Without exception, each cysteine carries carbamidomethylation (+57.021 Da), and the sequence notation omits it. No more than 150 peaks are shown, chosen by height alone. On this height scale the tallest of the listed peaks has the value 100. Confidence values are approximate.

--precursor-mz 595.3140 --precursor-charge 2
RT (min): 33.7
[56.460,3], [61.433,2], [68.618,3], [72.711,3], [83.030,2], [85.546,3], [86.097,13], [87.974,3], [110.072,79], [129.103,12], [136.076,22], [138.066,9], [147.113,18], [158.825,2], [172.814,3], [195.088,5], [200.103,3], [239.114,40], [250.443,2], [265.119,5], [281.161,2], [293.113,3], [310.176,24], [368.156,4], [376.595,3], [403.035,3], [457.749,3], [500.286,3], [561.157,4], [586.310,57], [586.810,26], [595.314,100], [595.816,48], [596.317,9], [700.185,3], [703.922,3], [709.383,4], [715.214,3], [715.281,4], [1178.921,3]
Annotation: 147.113 y(1), 310.176 y(2), 709.383 y(6), 239.114 b(2), 368.156 b(3), 129.103 y(1)-H2O, 586.310 precursor-H2O²⁺, 595.314 precursor²⁺, 86.097 immonium L/I, 110.072 immonium H, 136.076 immonium Y, 586.810 precursor-H2O²⁺ 13C, 595.816 precursor²⁺ 13C, 596.317 precursor²⁺ 13C2
Proposed peptide: HTEITQGIYK, probability 99%
PTMs: none | Elemental formula: C53H84N14O17 | Calculated mass: 1188.6139 Da | Matched intensity: 84% | Bond coverage: 5 of 9 | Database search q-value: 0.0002 | From protein: methionine--tRNA ligase (CNAG_01305, J9VK45) | Location: 129-138 | Measured neutral mass: 1188.613 Da

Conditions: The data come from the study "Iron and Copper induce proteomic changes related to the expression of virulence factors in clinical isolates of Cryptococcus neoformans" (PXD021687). The sample was obtained from Cryptococcus neoformans VNI. The sample: strain: clinical isolate 2807 (VNI); material: cytoplasmic protein extract of yeast cells; medium: minimal medium. Peptides were produced with trypsin as the protease. Instrument | Q Exactive HF.